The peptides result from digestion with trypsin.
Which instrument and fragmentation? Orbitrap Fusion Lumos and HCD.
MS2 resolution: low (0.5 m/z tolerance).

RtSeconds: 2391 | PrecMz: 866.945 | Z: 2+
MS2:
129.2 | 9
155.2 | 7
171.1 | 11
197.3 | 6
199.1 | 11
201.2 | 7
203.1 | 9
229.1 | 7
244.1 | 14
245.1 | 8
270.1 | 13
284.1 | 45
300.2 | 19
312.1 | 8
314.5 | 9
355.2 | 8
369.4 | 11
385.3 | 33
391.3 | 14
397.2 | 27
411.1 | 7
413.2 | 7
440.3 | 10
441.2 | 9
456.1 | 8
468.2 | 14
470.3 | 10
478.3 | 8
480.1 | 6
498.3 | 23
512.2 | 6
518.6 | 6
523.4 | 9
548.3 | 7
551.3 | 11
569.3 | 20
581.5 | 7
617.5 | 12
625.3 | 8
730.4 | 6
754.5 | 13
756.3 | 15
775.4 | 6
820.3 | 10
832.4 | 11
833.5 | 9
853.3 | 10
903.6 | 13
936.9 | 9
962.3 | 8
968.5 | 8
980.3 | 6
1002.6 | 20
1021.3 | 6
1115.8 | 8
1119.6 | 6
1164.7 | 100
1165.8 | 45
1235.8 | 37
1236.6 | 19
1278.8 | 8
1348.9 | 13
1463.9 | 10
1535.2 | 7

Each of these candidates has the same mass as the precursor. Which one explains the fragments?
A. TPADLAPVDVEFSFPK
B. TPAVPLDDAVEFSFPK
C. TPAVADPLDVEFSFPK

Which one? A, TPADLAPVDVEFSFPK.

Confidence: 0.99
Interpreted peaks: 129.2 -> y1-H2O | 171.1 -> a2 | 199.1 -> b2 | 244.1 -> y2 | 270.1 -> b3 | 385.3 -> b4 | 391.3 -> y3 | 470.3 -> a5 | 478.3 -> y4 | 480.1 -> b5-H2O | 498.3 -> b5 | 551.3 -> b6-H2O | 569.3 -> b6 | 625.3 -> y5 | 754.5 -> y6 | 853.3 -> y7 | 968.5 -> y8 | 1164.7 -> y10 | 1165.8 -> y10 isotope | 1235.8 -> y11 | 1236.6 -> y11 isotope | 1348.9 -> y12 | 1463.9 -> y13